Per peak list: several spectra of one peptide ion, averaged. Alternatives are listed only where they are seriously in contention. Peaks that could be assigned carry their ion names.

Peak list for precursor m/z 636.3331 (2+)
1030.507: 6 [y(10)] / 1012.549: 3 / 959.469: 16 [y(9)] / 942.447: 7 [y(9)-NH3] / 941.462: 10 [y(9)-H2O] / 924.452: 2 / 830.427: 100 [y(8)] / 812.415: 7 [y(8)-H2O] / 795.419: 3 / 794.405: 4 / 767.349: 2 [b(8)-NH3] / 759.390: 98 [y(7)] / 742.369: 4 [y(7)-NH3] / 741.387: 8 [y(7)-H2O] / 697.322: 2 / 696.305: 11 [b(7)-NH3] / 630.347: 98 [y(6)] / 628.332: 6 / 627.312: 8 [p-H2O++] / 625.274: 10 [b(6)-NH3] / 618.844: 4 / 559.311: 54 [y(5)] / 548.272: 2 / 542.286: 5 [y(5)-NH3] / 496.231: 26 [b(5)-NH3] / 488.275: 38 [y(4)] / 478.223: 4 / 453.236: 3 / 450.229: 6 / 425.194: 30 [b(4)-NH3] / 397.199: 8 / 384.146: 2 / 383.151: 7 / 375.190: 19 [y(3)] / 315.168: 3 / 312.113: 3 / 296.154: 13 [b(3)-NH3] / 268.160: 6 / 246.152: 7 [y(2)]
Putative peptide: QLAEAEAALEAR
Estimated probability: 0.99
Calculated monoisotopic mass: 1270.6517 Da
Share of listed intensity explained: 89%
Backbone bonds with an ion: 9 of 11
Residues whose order the peaks leave open: Q1-L2, A11-R12

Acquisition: The analysed material came from Zea mays. MS2 fragmentation method: CID.